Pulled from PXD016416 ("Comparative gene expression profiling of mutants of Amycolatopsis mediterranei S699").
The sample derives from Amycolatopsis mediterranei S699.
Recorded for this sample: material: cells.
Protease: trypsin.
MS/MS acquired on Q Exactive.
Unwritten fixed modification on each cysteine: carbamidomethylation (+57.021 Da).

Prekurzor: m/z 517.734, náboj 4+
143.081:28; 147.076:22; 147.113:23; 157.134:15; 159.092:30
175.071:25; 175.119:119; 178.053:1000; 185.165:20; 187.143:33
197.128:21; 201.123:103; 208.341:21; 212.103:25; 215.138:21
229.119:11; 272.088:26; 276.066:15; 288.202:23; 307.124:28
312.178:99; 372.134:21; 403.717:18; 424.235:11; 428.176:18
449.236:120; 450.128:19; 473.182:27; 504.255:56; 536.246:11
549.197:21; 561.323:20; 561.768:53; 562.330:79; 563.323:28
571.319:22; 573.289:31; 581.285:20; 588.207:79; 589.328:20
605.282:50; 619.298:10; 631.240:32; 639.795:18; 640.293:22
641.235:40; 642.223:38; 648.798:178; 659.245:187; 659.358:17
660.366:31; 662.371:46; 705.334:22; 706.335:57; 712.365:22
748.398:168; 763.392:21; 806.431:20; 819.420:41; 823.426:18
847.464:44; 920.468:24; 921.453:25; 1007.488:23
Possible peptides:
#1 CPNTDAISSDCVWLHHR (0.99)
Source protein: 3-amino-5-hydroxybenzoate synthase (rifK, O52552) | Observed mass: 2066.907 Da | Order not fixed by the main ion series: C1-N3, W13-L14
Ions assigned: y1 (175.12), y2 (312.18), y3 (449.24), y5 (748.40), y6 (847.46), y6²⁺ (424.24), y7 (1007.49), y7²⁺ (504.26), y8²⁺ (561.77), y9²⁺ (605.28), y10²⁺ (648.80), y11²⁺ (705.33), b3 (372.13), b4 (473.18), b5 (588.21), b6 (659.25), y10-H2O²⁺ (639.80), y10-NH3²⁺ (640.29), b6-H2O (641.24), b6-NH3 (642.22), int(SS-CO) (147.08), int(SS) (175.07), int(IS) (201.12), int(PN) (212.10), int(DC) (276.07), int(PNTD) (428.18), int(SSDC) (450.13), W immonium (159.09)